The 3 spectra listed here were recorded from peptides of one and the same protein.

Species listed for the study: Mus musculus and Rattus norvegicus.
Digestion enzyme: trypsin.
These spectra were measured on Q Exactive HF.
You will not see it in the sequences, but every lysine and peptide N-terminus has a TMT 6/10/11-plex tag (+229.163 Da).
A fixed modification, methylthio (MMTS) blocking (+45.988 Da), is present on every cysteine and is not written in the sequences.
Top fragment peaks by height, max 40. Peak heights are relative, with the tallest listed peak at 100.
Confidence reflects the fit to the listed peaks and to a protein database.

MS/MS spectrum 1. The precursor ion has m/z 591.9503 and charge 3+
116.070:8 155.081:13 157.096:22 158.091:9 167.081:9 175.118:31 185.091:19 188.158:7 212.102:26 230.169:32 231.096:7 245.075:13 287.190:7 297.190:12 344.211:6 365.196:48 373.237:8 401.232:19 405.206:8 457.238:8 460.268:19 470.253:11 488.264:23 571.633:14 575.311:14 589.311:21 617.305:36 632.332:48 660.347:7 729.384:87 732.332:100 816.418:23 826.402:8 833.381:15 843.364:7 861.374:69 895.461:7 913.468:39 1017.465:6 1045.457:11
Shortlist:
1) GGGSEDEPSPGGLTER, near certain, 99%
Annotated peaks: 175.118: y1, 405.206: y3, 575.311: y5, 632.332: y6, 729.384: y7, 365.196: y7++, 816.418: y8, 913.468: y9, 457.238: y9++, 287.190: b1, 344.211: b2, 401.232: b3, 488.264: b4, 617.305: b5, 732.332: b6, 861.374: b7, 1045.457: b9, 158.091: y1-NH3, 895.461: y9-H2O, 470.253: b4-H2O, 843.364: b7-H2O, 373.237: a3, 460.268: a4, 589.311: a5, 833.381: a7, 1017.465: a9, 155.081: int. PG, 157.096: int. PS-CO, 167.081: int. PS-H2O, 185.091: int. PS, 212.102: int. PGG, 231.096: int. TE, 245.075: int. ED, 230.169: tag ion

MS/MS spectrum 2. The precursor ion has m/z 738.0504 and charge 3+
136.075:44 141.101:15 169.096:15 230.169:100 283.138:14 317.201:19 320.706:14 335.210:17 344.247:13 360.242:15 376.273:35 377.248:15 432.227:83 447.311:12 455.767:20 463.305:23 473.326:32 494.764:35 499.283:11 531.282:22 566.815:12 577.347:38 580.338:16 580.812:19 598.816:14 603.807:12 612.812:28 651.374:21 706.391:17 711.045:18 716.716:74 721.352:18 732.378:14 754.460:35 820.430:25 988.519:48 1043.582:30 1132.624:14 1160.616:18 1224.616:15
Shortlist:
1) RM(+15.99)QALESYPANENSK, near certain, 99%
Annotated peaks: 376.273: y1, 463.305: y2, 577.347: y3, 706.391: y4, 820.430: y5, 988.519: y7, 494.764: y7++, 531.282: b7++, 1224.616: b8, 612.812: b8++, 1160.616: b8-CH4SO, 603.807: b8-H2O++, 716.716: precursor-CH4SO+++, 732.378: precursor-NH3+++, 283.138: int. PAN, 136.075: imm Y, 230.169: tag ion

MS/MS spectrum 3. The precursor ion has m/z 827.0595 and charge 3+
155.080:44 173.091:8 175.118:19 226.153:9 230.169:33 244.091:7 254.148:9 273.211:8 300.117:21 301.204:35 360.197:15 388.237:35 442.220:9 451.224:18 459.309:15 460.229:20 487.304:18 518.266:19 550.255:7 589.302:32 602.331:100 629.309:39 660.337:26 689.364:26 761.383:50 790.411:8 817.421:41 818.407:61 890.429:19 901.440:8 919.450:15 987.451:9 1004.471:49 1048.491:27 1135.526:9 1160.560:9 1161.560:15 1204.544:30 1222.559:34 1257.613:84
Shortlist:
1) ASVDSETESSPGVNETAAASGQR, near certain, 99%
Annotated peaks: 175.118: y1, 360.197: y3, 518.266: y5, 589.302: y6, 660.337: y7, 761.383: y8, 890.429: y9, 1004.471: y10, 1160.560: y12, 1257.613: y13, 629.309: y13++, 301.204: b1, 388.237: b2, 487.304: b3, 602.331: b4, 689.364: b5, 818.407: b6, 919.450: b7, 1048.491: b8, 1135.526: b9, 1222.559: b10, 987.451: y10-NH3, 901.440: b7-H2O, 1204.544: b10-H2O, 273.211: a1, 459.309: a3, 790.411: a6, 155.080: int. PG, 173.091: int. TA, 244.091: int. NE, 254.148: int. PGV, 230.169: tag ion

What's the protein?
mRNA cap guanine-N(7) methyltransferase (Rnmt, Q5U2U7, Rattus norvegicus).

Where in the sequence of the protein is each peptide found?
ASVDSETESSPGVNETAAASGQR (7-29), GGGSEDEPSPGGLTER (91-106), RMQALESYPANENSK (399-413).

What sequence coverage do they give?
54/461 residues (12%).